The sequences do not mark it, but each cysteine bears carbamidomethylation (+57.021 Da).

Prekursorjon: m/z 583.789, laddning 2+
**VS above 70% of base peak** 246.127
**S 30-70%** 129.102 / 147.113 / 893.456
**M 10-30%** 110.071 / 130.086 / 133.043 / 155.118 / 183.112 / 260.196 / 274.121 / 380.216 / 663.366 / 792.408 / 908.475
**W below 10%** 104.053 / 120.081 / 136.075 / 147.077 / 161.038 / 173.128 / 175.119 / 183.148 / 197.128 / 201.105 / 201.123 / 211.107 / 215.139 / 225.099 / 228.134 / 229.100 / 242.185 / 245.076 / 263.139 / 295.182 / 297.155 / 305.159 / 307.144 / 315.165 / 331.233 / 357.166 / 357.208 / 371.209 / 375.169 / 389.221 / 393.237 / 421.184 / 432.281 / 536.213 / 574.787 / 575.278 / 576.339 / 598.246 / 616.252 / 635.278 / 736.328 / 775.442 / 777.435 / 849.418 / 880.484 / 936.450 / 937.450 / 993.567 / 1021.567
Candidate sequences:
1. CLTESGSTALK | secure, 99%
Mods: only the fixed ones
Formula: C47H83N13O19S
Share of listed intensity explained: 54%
Observed mass: 1165.563 Da
Order taken from the database: C1-L2, G6-S7
Interpreted peaks: {"246.13": "a2", "129.10": "y1-18", "893.46": "y9", "147.11": "y1", "663.37": "y7", "130.09": "y1-17", "133.04": "a1", "274.12": "b2", "260.20": "y2", "792.41": "y8", "375.17": "b3", "575.28": "precursor-17^2", "576.34": "y6", "574.79": "precursor-18^2", "432.28": "y4", "331.23": "y3", "215.14": "internal LT", "242.19": "y2-18", "197.13": "internal LT-18"}

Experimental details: The material is from Homo sapiens. Recorded for this sample: run type: fraction series; strain: HCCLM3; material: cells; health: hepatocellular carcinoma; method: Q Exactive, data-dependent LC-MS/MS. The peptide ions were fragmented by HCD.